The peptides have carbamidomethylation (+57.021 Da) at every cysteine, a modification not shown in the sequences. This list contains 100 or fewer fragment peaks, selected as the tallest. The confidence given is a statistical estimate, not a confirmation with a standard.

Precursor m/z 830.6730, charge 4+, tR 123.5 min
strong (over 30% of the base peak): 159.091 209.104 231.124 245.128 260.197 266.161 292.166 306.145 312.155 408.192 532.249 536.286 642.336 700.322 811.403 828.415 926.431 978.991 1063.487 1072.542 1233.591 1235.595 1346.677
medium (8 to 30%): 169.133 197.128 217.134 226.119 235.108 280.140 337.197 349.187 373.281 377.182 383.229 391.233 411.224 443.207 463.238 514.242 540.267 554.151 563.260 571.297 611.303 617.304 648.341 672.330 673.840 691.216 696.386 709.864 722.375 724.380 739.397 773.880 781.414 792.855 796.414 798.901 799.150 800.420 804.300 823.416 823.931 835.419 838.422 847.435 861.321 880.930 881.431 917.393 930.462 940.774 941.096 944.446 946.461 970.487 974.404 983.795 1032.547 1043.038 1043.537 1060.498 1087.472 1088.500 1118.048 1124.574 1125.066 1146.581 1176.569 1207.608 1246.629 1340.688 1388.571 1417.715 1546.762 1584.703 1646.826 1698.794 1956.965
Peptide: KHAAYAWPFYKPVDVEALGLHDYCDIIK
P(correct): 99%
Other contenders: nothing close
Modifications: only the fixed ones
Chemical formula: C157H227N37O41S
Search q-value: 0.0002
Protein: Bromodomain-containing protein 4 (BRD4, O60885)
Location: 368-395
Measured neutral mass: 3318.663 Da
Peak labels:
828.415,b7
978.991,y17^2
1233.591,y10
1063.487,y8
1235.595,b10
292.166,int. YK
926.431,y7
312.155,int. PVD
159.091,W immonium
245.128,int. PF
536.286,int. PFYK
306.145,int. AAY
811.403,y6
1072.542,b9
260.197,y2
408.192,int. PFY
532.249,y8^2
1346.677,y11
642.336,b6
266.161,b2
209.104,int. HA
169.133,int. PV-28
377.182,int. AAYA
611.303,int. PVDVEA
411.224,int. PVDV
1246.629,y21^2
217.134,int. PF-28
881.431,y15^2+i
1417.715,y12
540.267,int. PVDVE
880.930,y15^2
1043.537,y18^2+i
1125.066,y19^2+i
571.297,b5
1956.965,y17
1546.762,y13
463.238,b8^2
373.281,y3
197.128,int. PV
823.416,y14^2
1176.569,y9
337.197,b3
280.140,int. HAA
930.462,y16^2
970.487,y17-17^2
1043.038,y18^2
773.880,y13^2
673.840,y11^2
800.420,a7
443.207,int. HAAY
617.304,y10^2
1124.574,y19^2
1207.608,a10
648.341,y5
235.108,int. AY
554.151,int. DYCD

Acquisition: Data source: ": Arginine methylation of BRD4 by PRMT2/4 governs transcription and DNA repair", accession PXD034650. Sampled organism(s): Homo sapiens. The sample: strain: HEK293T; material: Myc-BRD4 immunoprecipitate gel band; genotype: overexpression of Myc-BRD4. The digesting enzyme was trypsin. The mass spectrometer used was Orbitrap Fusion Lumos, with HCD as the fragmentation method.